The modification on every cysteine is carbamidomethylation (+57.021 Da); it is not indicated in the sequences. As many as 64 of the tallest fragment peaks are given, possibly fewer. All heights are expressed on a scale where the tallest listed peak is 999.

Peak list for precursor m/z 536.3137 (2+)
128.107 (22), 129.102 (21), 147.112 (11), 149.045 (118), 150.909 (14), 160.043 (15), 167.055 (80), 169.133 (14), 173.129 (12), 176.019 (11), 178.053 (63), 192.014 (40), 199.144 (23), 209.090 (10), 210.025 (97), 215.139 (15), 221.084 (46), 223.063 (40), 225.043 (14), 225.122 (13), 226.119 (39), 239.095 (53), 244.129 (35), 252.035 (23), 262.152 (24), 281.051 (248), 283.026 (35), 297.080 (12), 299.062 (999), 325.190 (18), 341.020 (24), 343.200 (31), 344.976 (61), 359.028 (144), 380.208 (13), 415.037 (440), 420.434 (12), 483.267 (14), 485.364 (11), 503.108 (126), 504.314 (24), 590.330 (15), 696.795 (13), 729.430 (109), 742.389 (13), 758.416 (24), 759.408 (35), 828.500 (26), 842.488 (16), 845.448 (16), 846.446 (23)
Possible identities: {"DKVPQPLFK": "90%"}
Elemental formula: C51H82N12O13 | Theoretical neutral mass: 1070.6124 Da | Precursor mass error: +0.4 ppm | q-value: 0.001 | Precursor neutral mass: 1070.613 Da | Residues the ladder does not order: D1-K2, P4-Q5, P6-F8
Explained peaks:
128.107 22 ?
129.102 21 y1-H2O
147.112 11 y1
149.045 118 ?
150.909 14 ?
160.043 15 ?
167.055 80 ?
169.133 14 ?
173.129 12 ?
176.019 11 ?
178.053 63 ?
192.014 40 ?
199.144 23 ?
209.090 10 ?
210.025 97 ?
215.139 15 ?
221.084 46 ?
223.063 40 ?
225.043 14 ?
225.122 13 ?
226.119 39 b2-H2O
239.095 53 ?
244.129 35 b2
252.035 23 ?
262.152 24 ?
281.051 248 ?
283.026 35 ?
297.080 12 ?
299.062 999 ?
325.190 18 b3-H2O
341.020 24 ?
343.200 31 b3
344.976 61 ?
359.028 144 ?
380.208 13 ?
415.037 440 ?
420.434 12 ?
483.267 14 ?
485.364 11 ?
503.108 126 ?
504.314 24 y4
590.330 15 ?
696.795 13 ?
729.430 109 y6
742.389 13 ?
758.416 24 ?
759.408 35 ?
828.500 26 y7
842.488 16 ?
845.448 16 ?
846.446 23 ?

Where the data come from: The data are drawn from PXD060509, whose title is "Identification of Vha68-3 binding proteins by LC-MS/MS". The biological source of the sample is Drosophila melanogaster. Sample details: strain: S2 cell line; material: cells; extract: anti-HA immunoprecipitate, in-gel digest. Protein cleavage by trypsin. The mass spectrometer was Orbitrap Fusion Lumos. Fragment m/z values are singly charged equivalents where a charge could be assigned, and as recorded otherwise.